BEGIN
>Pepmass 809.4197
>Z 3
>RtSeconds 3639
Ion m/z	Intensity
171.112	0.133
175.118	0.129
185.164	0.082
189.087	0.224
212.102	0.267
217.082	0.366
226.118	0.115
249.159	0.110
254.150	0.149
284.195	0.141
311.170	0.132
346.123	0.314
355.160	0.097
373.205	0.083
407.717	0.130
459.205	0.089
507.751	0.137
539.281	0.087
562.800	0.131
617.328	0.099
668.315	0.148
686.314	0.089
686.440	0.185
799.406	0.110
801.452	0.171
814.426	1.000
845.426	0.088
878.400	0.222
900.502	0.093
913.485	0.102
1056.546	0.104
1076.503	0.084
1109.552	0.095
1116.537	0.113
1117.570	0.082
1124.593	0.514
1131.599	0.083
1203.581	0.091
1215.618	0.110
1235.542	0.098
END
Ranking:
1. SEELQVIKEM[+15.9949]VPNVPQEALEK, 90%
Mods: oxidation on M10; Molecular formula: C105H176N26O37S; Monoisotopic mass: 2425.2410 Da; Precursor mass error: -1.6 ppm; Share of listed intensity explained: 61%; Cleavages seen: 9 of 20; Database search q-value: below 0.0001; Observed mass: 2425.237 Da
Assigned peaks:
189.09  a2
212.10  internal PN
217.08  b2
226.12  internal PQ
311.17  internal VPN
346.12  b3
355.16  internal PQE
407.72  y7++
459.21  b4
539.28  internal PQEAL
562.80  y10++
668.32  b6-H2O
799.41  b7
814.43  y7
913.49  y8
1056.55  b9
1124.59  y10
1203.58  b10

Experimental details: The sample derives from Rattus norvegicus. Conditions of this sample: material: cardiac mitochondria; treatment: ex vivo ischemia-reperfusion; medium: hyperglycemic Krebs-Henseleit buffer. The proteins were cleaved with trypsin. The experiment used Q Exactive HF as its mass spectrometer.